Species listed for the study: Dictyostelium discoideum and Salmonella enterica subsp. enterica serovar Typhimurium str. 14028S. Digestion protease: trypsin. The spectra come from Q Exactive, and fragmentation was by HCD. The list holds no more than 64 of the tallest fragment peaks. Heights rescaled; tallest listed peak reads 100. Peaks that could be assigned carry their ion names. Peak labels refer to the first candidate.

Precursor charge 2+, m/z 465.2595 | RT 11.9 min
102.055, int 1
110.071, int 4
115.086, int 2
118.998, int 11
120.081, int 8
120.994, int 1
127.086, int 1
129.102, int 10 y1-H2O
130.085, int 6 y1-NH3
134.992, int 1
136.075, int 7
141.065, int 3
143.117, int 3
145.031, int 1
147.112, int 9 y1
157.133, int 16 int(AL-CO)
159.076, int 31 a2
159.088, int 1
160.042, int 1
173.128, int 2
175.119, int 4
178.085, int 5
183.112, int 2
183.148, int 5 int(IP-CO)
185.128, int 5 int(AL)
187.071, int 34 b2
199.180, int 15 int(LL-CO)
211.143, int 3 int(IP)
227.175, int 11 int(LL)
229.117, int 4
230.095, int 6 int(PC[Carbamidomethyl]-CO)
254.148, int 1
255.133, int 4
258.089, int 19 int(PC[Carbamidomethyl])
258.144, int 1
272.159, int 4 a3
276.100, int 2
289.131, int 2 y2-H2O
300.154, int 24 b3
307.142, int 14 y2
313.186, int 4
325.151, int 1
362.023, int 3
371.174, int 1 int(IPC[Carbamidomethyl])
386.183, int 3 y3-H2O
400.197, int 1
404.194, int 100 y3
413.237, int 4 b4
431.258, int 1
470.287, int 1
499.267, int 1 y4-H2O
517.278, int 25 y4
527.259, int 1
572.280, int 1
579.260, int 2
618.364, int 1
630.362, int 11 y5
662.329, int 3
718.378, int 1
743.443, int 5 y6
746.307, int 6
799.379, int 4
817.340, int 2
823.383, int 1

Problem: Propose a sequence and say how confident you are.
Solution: DALLIPC[Carbamidomethyl]K
Match probability: 99%

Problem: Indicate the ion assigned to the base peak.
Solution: The annotation at m/z 404.194 is y3, which stands for the last 3 residues (PCK), charge 1+.

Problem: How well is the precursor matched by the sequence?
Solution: That is an error of -0.8 ppm, since the calculated m/z is 465.2599.

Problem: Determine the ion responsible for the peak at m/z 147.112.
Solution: m/z 147.112, ion y1, the last residue (K), charge 1+.

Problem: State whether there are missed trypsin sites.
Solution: Count: 0.